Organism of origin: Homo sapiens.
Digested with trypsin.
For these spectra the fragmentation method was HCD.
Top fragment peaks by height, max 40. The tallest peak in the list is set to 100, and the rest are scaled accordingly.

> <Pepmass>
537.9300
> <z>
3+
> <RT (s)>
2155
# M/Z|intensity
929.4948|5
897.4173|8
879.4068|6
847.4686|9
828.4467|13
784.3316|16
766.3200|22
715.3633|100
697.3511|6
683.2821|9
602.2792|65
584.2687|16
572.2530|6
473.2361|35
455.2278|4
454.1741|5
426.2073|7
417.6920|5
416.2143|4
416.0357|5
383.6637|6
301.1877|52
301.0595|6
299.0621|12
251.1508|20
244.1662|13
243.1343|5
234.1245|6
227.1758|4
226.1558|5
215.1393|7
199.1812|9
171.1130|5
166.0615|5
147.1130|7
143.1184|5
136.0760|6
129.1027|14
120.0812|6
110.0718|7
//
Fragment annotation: 110.0718 (imm H), 129.1027 (a1), 147.1130 (y1), 199.1812 (LL-CO internal), 215.1393 (TL internal), 226.1558 (y2-H2O), 227.1758 (LL internal), 243.1343 (LE internal), 244.1662 (y2), 301.1877 (y3), 416.2143 (y4), 455.2278 (y5-H2O), 473.2361 (y5), 584.2687 (y6-H2O), 602.2792 (y6), 697.3511 (y7-H2O), 715.3633 (y7), 828.4467 (y8), 879.4068 (b7-H2O), 897.4173 (b7), 929.4948 (y9)
Best candidate: [+43.0058]-IHC[+57.0215]TQTLLEGDGPK
How sure: 90%
Share of listed intensity explained: 71%; Bond coverage: 9 of 13; From protein: Cellular retinoic acid-binding protein 1 (CRABP1, P29762); Residues: 94-107; Neutral mass: 1610.768 Da